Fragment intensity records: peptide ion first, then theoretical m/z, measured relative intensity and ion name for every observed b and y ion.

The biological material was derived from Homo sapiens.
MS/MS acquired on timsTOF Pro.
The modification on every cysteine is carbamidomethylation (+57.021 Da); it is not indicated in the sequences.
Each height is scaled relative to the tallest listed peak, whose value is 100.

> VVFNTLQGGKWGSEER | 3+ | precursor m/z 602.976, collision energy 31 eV
304.162 45 y2
577.258 66 y5
644.346 62 b12^2
674.336 78 y12^2
731.358 88 y13^2
763.337 62 y6
804.892 100 y14^2
854.426 60 y15^2
891.432 35 y7
948.453 30 y8
1005.475 55 y9
1133.533 45 y10
1246.617 34 y11
1347.665 23 y12

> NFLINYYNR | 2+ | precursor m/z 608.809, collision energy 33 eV
262.119 79 b2
375.203 100 b3
488.287 40 b4
615.289 43 y4
729.331 61 y5
842.416 83 y6
955.500 65 y7

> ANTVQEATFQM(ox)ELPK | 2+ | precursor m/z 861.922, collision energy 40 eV
287.135 44 b3
357.250 70 y3
386.203 58 b4
514.262 65 b5
633.328 73 y5
643.305 75 b6
714.342 70 b7
761.386 70 y6
815.389 100 b8
908.455 39 y7
1080.539 46 y9
1337.641 31 y11

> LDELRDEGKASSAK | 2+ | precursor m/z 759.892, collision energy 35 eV
392.214 56 y4
463.251 87 y5
648.367 91 y7
742.373 100 b6
777.410 45 y8
892.437 69 y9
1056.532 68 b9
1214.601 36 b11

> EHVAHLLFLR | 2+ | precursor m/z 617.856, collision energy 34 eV
288.203 54 y2
366.177 37 b3
435.271 41 y3
437.214 38 b4
548.355 31 y4
574.273 36 b5
661.440 58 y5
798.498 100 y6
800.441 92 b7
869.536 47 y7
968.604 62 y8

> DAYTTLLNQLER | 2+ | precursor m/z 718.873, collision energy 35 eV
545.304 100 y4
659.347 53 y5
772.431 50 y6
778.398 58 b7
885.515 60 y7
986.563 47 y8
1087.611 38 y9
1250.674 40 y10

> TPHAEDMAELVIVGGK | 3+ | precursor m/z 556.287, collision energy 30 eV
360.224 28 y4
407.204 100 b4
427.179 46 b8^2
473.308 51 y5
572.377 5 y6
651.273 36 b6
685.461 37 y7
782.314 46 b7
814.503 18 y8
982.393 43 b9

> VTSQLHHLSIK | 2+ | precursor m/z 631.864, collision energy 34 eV
460.313 65 y4
529.298 77 b5
597.372 53 y5
666.357 46 b6
734.431 100 y6
803.416 75 b7
847.515 22 y7
916.500 53 b8
1003.532 44 b9
1062.605 80 y9

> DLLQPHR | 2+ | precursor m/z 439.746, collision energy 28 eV
229.118 25 b2
312.178 39 y2
409.231 100 y3
537.289 54 y4
650.373 86 y5

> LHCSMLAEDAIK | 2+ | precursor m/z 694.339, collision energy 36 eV
251.150 73 b2
331.234 100 y3
411.181 91 b3
498.213 35 b4
575.304 33 y5
646.341 53 y6
742.337 29 b6
759.425 48 y7
890.465 37 y8
977.497 35 y9
1057.444 51 b9
1128.481 57 b10
1137.528 35 y10

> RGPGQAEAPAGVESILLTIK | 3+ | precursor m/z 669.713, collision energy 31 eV
248.635 47 b5^2
348.675 24 b7^2
361.245 20 y3
384.193 37 b8^2
432.720 52 b9^2
468.238 21 b10^2
474.329 24 y4
496.263 14 b5
496.749 60 b11^2
546.283 23 b12^2
567.300 35 b6
572.353 28 y11^2
587.413 10 y5
620.879 36 y12^2
654.321 35 b14^2
656.398 17 y13^2
696.342 100 b7
700.497 19 y6
767.379 62 b8
767.405 19 b16^2
787.529 42 y7
916.571 52 y8
935.469 25 b10
992.491 23 b11
1015.640 15 y9
1072.661 21 y10
1143.698 11 y11
1240.751 16 y12